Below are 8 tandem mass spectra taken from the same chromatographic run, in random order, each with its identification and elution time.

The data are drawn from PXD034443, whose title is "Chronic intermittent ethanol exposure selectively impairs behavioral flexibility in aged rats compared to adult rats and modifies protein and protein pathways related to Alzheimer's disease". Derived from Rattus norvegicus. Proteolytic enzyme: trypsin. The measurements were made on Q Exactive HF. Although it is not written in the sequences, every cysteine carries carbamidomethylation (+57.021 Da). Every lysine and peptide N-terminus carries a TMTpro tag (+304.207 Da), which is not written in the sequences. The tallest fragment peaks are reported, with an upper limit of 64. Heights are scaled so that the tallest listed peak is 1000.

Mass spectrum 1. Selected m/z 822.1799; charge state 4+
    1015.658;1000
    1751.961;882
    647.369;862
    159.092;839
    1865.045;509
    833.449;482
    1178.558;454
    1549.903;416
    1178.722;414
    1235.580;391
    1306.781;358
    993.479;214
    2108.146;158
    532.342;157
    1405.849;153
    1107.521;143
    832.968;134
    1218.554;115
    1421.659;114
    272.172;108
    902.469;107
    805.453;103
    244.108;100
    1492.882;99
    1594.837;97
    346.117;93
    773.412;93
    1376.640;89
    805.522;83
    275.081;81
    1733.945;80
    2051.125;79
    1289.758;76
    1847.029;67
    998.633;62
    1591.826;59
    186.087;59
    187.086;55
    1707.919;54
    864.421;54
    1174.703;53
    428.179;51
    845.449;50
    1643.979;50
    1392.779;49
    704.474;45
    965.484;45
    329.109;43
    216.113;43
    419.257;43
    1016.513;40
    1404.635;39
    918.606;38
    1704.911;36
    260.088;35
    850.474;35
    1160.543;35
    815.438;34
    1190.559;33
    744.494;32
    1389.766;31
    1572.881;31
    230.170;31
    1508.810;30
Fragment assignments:
159.092 imm(W)
186.087 internal NA
216.113 internal GW-CO
244.108 internal GW
260.088 internal SDG
272.172 y2
275.081 internal CN
346.117 internal CNA
419.257 b2
532.342 b3
647.369 b4
704.474 y3
744.494 internal PITK
805.453 a5
805.522 y4
815.438 b5-H2O
832.968 y12^2+
833.449 b5
918.606 y5
965.484 a6
993.479 b6
998.633 y6-NH3
1015.658 y6
1107.521 b7
1160.543 b8-H2O
1178.558 b8
1178.722 y7
1218.554 b9-NH3
1235.580 b9
1289.758 y8-NH3
1306.781 y8
1404.635 b10-NH3
1405.849 y9
1421.659 b10
1492.882 y10
1549.903 y11
1733.945 y13-H2O
1751.961 y13
1847.029 y14-H2O
1865.045 y14
2051.125 y15
2108.146 y16
Proposed sequence: GGLDWCNAGWLSDGSVQYPITKPR (almost certain, 99%)
RT (min): 84.4

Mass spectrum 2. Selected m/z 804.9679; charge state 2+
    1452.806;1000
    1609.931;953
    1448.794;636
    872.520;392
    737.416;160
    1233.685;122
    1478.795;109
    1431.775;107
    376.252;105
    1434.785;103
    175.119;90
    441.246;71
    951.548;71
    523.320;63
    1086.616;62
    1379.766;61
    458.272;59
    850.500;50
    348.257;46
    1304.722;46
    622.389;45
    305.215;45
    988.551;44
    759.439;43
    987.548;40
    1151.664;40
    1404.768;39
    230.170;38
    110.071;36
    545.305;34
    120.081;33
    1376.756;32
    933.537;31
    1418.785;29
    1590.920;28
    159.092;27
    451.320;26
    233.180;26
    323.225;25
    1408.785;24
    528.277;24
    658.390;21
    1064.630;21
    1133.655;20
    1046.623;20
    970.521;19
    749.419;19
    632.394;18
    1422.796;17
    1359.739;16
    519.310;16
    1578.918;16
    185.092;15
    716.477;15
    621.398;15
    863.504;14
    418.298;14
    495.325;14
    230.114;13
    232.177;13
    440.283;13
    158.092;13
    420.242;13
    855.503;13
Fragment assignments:
120.081 imm(F)
158.092 y1-NH3
175.119 y1
305.215 cleaved tag
348.257 a1
376.252 b1
441.246 y4-NH3
458.272 y4
495.325 a2
523.320 b2
528.277 y5-NH3
545.305 y5
622.389 b3
658.390 y6
737.416 b4
759.439 y7
850.500 b5
872.520 y8
933.537 b6-H2O
951.548 b6
970.521 y9-NH3
987.548 y9
988.551 y9 iso1
1046.623 b7-H2O
1064.630 b7
1086.616 y10
1133.655 b8-H2O
1151.664 b8
1233.685 y11
Proposed sequence: AFVDLTLSPSVR (almost certain, 99%)
RT (min): 82.6

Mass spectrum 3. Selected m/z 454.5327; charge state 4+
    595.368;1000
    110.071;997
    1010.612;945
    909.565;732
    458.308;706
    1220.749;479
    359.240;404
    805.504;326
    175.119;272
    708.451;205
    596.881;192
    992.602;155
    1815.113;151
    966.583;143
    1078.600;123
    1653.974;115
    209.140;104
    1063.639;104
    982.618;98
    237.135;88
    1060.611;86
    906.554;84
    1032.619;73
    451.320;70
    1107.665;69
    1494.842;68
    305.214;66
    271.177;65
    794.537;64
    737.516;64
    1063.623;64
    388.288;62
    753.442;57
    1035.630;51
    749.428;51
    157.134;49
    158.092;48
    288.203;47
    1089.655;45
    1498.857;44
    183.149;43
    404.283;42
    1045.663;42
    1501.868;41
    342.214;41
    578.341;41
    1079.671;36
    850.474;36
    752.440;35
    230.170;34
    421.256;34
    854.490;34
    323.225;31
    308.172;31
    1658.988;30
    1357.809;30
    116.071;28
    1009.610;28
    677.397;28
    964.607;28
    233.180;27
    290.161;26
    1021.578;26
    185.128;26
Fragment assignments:
110.071 imm(H)
157.134 internal AI-CO
158.092 y1-NH3
175.119 y1
185.128 internal AI
209.140 internal HV-CO
237.135 internal HV
271.177 y2-NH3
288.203 y2
305.214 cleaved tag
308.172 internal HVA
342.214 y3-NH3
359.240 y3
421.256 internal LHVA
458.308 y4
578.341 y5-NH3
595.368 y5
708.451 y6
737.516 b1
794.537 b2
805.504 y7
906.554 y8
909.565 b3
982.618 a4
992.602 b4-H2O
1010.612 b4
1021.578 y9
1078.600 y10
1079.671 a5
1089.655 b5-H2O
1107.665 b5
1220.749 b6
1357.809 b7
1815.113 parent
Proposed sequence: KGDTPLHVAIR (almost certain, 99%)
RT (min): 39.8

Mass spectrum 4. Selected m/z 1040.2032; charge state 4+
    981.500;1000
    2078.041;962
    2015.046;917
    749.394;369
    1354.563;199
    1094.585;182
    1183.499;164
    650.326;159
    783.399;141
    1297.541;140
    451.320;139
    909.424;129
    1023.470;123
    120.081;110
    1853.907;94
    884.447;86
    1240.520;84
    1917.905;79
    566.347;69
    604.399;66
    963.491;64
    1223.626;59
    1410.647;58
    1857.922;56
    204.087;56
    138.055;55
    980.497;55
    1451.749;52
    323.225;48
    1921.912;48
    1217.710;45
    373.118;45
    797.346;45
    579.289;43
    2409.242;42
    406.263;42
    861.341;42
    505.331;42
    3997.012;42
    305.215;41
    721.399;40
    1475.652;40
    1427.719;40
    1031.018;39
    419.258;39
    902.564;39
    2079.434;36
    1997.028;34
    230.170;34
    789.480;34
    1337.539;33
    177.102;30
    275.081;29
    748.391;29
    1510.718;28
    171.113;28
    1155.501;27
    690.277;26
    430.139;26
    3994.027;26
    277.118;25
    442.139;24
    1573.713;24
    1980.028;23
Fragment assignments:
120.081 imm(F)
171.113 internal AV
275.081 internal CN
277.118 internal FE
305.215 cleaved tag
373.118 internal PCD
419.258 b1
430.139 internal GPCD
451.320 y1
566.347 y2
579.289 b2
650.326 b3
721.399 a4
749.394 b4
783.399 y4
884.447 y5
909.424 b5
963.491 y6-H2O
981.500 y6
1023.470 b6
1094.585 y7
1155.501 a7
1183.499 b7
1223.626 y8
1240.520 b8
1297.541 b9
1337.539 b10-NH3
1354.563 b10
1427.719 y10
Proposed sequence: NCAVCNCGGGPCDSVTGECLEEGFELPTGCDK (almost certain, 99%)
RT (min): 79.9

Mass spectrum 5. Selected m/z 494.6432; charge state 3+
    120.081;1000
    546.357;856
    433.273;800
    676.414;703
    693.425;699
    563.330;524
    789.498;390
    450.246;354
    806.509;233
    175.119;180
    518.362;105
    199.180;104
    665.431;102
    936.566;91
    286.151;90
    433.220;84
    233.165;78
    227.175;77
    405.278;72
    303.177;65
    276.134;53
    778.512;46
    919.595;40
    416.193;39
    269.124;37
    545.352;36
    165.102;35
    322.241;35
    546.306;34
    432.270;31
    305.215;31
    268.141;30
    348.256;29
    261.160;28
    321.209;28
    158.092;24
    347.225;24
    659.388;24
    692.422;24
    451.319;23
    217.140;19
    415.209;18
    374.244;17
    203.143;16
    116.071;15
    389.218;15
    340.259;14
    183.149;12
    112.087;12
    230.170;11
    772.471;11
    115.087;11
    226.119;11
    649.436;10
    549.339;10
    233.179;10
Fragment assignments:
112.087 imm(R-NH3)
120.081 imm(F)
158.092 y1-NH3
175.119 y1
199.180 internal IL-CO
227.175 internal IL
233.165 internal IF-CO
261.160 internal IF
276.134 internal FQ
286.151 y2-NH3
303.177 y2
305.215 cleaved tag
340.259 internal ILL
374.244 internal IFI
389.218 internal LFQ
405.278 a1
433.220 y3-NH3
433.273 b1
450.246 y3
518.362 a2
546.306 y4-NH3
546.357 b2
563.330 y4
659.388 y5-NH3
665.431 a3
676.414 y5
693.425 b3
772.471 y6-NH3
778.512 a4
789.498 y6
806.509 b4
919.595 b5
936.566 y7
Proposed sequence: QIFILLFQR (almost certain, 99%)
RT (min): 99.2

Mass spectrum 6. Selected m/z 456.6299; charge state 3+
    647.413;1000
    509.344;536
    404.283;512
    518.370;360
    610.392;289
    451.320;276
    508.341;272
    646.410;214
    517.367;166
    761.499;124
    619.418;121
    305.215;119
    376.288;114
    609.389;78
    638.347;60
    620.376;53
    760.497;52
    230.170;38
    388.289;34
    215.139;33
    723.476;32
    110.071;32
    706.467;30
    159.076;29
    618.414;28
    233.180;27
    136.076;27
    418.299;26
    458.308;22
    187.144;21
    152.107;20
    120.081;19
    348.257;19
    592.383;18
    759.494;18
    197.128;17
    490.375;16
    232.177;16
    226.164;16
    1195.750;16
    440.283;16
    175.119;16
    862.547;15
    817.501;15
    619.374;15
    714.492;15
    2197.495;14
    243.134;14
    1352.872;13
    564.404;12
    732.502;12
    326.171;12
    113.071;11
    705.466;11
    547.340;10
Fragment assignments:
226.164 y1^2+
305.215 cleaved tag
376.288 a1
404.283 b1
451.320 y1
508.341 y2
517.367 b2
609.389 y3
618.414 a3
646.410 b3
759.494 b4
Proposed sequence: VLELTGK (almost certain, 99%)
RT (min): 67.4

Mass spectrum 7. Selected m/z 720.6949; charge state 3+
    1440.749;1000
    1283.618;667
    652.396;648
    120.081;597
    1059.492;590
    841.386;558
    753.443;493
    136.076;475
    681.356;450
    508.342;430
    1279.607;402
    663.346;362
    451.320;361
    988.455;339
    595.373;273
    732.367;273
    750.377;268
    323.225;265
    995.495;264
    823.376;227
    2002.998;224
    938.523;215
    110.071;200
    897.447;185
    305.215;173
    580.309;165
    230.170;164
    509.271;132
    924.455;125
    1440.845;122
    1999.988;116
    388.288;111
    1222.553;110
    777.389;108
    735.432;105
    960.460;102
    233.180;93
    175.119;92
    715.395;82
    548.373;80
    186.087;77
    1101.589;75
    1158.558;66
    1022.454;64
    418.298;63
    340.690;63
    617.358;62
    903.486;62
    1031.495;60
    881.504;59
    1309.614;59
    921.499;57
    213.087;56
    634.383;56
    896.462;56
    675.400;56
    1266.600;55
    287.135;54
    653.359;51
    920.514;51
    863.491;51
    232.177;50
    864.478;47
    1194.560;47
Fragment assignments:
120.081 imm(F)
136.076 imm(Y)
186.087 internal GQ
287.135 internal GQT
305.215 cleaved tag
451.320 y1
508.342 y2
509.271 b2
580.309 b3
595.373 y3
617.358 b4-CH4SO
634.383 y4-H2O
652.396 y4
653.359 a4
663.346 b4-H2O
681.356 b4
735.432 y5-H2O
753.443 y5
777.389 b5-CH4SO
823.376 b5-H2O
841.386 b5
863.491 y6-H2O
864.478 y6-NH3
881.504 y6
920.514 y7-H2O
921.499 y7-NH3
924.455 b6-CH4SO
938.523 y7
960.460 a6
988.455 b6
995.495 b7-CH4SO
1031.495 a7
1059.492 b7
1101.589 y8
1158.558 b8-CH4SO
1194.560 a8
1222.553 b8
Proposed sequence: GM(+15.99)ATCFAYGQTGSGK (almost certain, 99%)
RT (min): 48.0

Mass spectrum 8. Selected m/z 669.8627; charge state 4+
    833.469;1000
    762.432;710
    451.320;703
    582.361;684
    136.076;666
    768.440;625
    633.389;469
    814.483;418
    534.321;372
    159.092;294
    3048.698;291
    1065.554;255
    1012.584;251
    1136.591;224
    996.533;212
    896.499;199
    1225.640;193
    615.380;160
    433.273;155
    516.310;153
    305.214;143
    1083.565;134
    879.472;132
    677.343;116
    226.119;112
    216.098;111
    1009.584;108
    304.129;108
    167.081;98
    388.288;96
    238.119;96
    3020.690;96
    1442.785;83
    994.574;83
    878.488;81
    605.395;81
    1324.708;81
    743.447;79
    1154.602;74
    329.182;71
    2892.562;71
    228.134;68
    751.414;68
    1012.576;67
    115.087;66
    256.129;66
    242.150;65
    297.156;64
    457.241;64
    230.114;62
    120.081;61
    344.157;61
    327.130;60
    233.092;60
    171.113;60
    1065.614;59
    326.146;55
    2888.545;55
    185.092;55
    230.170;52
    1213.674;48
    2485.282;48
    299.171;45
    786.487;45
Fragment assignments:
136.076 imm(Y)
159.092 imm(W)
171.113 internal AV
216.098 internal QS
228.134 internal VQ
230.114 internal SAA
242.150 internal QL
299.171 internal AVQ
305.214 cleaved tag
326.146 internal QSQ-H2O
329.182 internal SQL
344.157 internal QSQ
433.273 b1
451.320 y1
457.241 internal QSQL
516.310 b2-H2O
534.321 b2
582.361 y2
605.395 a3
615.380 b3-H2O
633.389 b3
751.414 y3-NH3
762.432 b4
768.440 y3
833.469 b5
878.488 y4-H2O
879.472 y4-NH3
896.499 y4
996.533 b6
1009.584 y5
1065.554 b7-H2O
1083.565 b7
1136.591 b8-H2O
1154.602 b8
1225.640 b9
1324.708 b10
Proposed sequence: QTVEAYSAAVQSQLQWMK (almost certain, 99%)
RT (min): 89.2